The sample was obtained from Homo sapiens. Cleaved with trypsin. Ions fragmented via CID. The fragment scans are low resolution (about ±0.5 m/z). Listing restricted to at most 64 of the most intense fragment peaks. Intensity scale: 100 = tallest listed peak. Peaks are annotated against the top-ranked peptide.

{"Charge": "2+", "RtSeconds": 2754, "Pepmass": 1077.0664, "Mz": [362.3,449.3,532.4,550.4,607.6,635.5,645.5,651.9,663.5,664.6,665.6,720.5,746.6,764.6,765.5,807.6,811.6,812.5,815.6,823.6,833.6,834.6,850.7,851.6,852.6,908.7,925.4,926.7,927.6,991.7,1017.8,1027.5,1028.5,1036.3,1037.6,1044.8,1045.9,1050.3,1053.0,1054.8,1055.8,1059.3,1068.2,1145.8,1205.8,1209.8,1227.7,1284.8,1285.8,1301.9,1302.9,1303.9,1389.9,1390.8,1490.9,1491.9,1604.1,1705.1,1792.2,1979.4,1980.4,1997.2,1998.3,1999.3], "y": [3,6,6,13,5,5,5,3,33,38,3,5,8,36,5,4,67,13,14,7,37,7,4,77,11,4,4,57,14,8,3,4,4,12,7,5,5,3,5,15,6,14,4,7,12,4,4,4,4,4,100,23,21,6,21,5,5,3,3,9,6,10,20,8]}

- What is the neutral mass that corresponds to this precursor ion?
  2152.118 Da, where the mass equals 2 times (m/z − 1.00728).

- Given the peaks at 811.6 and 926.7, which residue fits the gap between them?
  A residue mass of 115.0, that of aspartate (D), matches the observed gap of 115.1.

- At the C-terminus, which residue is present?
  Arginine, symbol R.

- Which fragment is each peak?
  362.3 -> b1 | 449.3 -> b2 | 532.4 -> b3-H2O | 550.4 -> b3 | 607.6 -> y2 | 635.5 -> a4 | 645.5 -> b4-H2O | 651.9 -> y8++ | 663.5 -> b4 | 664.6 -> y3 | 665.6 -> y3 13C | 746.6 -> b5-H2O | 764.6 -> b5 | 765.5 -> b5 13C | 811.6 -> y4 | 812.5 -> y4 13C | 823.6 -> a6 | 833.6 -> b6-H2O | 851.6 -> b6 | 852.6 -> b6 13C | 908.7 -> y5-H2O | 926.7 -> y5 | 927.6 -> y5 13C | 1037.6 -> y6-NH3 | 1054.8 -> y6 | 1055.8 -> y6 13C | 1068.2 -> prec-H2O++ | 1205.8 -> y7 | 1209.8 -> b9-H2O | 1227.7 -> b9 | 1284.8 -> y8-H2O | 1285.8 -> y8-NH3 | 1302.9 -> y8 | 1303.9 -> y8 13C | 1389.9 -> y9 | 1390.8 -> y9 13C | 1490.9 -> y10 | 1491.9 -> y10 13C | 1604.1 -> y11 | 1705.1 -> y12

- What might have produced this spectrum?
  [+304.2071]-GSTLTSPC[+47.9847]QDFGK[+304.2071]R
Confidence: probable, 90%

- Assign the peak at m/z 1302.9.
  m/z 1302.9 is due to y8, that is, the last 8 residues (PCQDFGKR), charge 1+.

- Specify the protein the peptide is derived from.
  Pleckstrin (PLEK, P08567), residues 52 to 65.

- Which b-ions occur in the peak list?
  b1, b2, b3, b4, b5, b6 and b9.

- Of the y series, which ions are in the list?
  y2, y3, y4, y5, y6, y7, y8, y9, y10, y11 and y12.